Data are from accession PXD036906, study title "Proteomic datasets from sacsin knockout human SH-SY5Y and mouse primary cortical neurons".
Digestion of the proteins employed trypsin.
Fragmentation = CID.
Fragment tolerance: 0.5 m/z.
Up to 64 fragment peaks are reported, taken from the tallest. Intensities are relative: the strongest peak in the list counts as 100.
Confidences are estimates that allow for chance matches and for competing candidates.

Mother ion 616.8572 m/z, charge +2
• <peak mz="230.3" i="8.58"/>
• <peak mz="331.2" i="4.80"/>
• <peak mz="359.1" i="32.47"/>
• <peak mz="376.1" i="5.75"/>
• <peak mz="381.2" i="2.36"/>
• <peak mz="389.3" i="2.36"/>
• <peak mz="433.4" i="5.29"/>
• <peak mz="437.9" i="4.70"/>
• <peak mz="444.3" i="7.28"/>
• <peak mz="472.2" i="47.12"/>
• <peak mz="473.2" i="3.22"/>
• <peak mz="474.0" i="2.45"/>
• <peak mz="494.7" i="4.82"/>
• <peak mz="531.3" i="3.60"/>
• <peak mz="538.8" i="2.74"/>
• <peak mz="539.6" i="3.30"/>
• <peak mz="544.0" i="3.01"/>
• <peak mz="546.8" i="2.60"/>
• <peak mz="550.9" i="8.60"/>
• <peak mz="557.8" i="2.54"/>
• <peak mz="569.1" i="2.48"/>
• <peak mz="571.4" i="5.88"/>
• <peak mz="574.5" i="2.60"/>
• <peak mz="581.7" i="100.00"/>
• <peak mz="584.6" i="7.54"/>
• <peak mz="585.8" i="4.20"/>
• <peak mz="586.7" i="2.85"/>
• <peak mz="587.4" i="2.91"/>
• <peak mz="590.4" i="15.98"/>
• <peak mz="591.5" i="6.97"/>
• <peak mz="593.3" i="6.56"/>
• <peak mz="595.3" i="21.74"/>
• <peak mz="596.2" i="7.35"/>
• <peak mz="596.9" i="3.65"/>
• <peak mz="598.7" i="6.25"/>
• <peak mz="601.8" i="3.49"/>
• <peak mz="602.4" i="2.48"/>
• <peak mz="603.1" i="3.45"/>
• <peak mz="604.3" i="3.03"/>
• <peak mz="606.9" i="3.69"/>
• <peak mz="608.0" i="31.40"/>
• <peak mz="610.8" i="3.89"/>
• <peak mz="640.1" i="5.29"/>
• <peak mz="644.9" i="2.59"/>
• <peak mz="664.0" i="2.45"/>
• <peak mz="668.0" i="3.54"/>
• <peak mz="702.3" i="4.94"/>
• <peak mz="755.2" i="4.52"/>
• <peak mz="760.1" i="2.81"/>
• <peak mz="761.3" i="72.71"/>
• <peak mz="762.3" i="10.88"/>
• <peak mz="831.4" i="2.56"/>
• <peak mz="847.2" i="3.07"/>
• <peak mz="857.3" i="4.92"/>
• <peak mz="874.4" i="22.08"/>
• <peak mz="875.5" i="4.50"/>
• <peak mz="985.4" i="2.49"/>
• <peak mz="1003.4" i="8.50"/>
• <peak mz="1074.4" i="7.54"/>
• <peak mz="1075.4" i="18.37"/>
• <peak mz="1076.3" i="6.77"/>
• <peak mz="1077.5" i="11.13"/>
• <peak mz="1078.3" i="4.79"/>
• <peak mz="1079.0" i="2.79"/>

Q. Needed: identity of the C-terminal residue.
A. It is lysine (K).

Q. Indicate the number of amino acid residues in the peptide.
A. It has 7 residues.

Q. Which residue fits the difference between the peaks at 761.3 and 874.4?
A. The observed gap, 113.1, agrees with the residue mass of leucine or isoleucine (L/I), 113.1.

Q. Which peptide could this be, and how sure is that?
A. (tmt)-ELPAC(cam)GK(tmt) (0.95)

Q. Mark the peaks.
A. {"331.2": "a1", "359.1": "b1", "376.1": "y1", "444.3": "a2", "472.2": "b2", "473.2": "b2 isotope", "593.3": "y3", "608.0": "p-H2O++", "761.3": "y5", "762.3": "y5 isotope", "874.4": "y6", "875.5": "y6 isotope"}

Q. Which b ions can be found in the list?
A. b1 and b2.

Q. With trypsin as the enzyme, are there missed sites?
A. Zero missed sites.

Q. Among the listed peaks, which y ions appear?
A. y1, y3, y5 and y6.